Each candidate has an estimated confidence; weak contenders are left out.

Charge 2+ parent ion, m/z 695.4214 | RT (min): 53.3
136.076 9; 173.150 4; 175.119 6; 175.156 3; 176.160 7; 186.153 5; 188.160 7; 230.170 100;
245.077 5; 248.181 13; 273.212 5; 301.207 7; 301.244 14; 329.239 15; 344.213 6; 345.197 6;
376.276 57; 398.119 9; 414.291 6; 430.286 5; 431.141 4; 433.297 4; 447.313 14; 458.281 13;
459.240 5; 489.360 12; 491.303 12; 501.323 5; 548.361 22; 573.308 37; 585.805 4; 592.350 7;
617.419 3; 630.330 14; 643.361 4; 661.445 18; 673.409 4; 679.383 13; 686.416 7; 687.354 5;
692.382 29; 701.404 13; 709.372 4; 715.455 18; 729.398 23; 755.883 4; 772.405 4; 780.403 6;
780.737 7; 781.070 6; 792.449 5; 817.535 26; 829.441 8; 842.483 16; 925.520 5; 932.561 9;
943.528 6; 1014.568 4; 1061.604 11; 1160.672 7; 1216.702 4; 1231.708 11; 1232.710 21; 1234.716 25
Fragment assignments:
whole tag: 230.170
ED internal: 245.077
a1: 301.244
b1: 329.239
y1: 376.276
a2: 430.286
y2: 447.313
b2: 458.281
y3: 548.361
b3: 573.308
b4: 630.330
y4: 661.445
prec-H2O(2+): 686.416
a5: 701.404
b5: 729.398
y6: 817.535
b6: 842.483
b7-H2O: 925.520
y7: 932.561
b7: 943.528
b8: 1014.568
y8: 1061.604
Proposed sequence: [TMT6plex]-VEDGVLTAK[TMT6plex] 99%
Mods: a TMT 6/10/11-plex tag on the N-terminus and a TMT 6/10/11-plex tag on K9; Monoisotopic mass: 1388.8281 Da; Protein: AT13969p (PIG-F, Q8MTV3); Stretches of unproven order: none

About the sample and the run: The origin of the sample is Drosophila melanogaster. Conditions of this sample: run type: fraction series; strain: w1118; material: thorax (skeletal muscle), male; mixed conditions: age 1 week and 8 weeks; fraction: 13. Proteolytic enzyme: trypsin. The mass spectrometer used was Orbitrap Fusion, with HCD as the fragmentation method.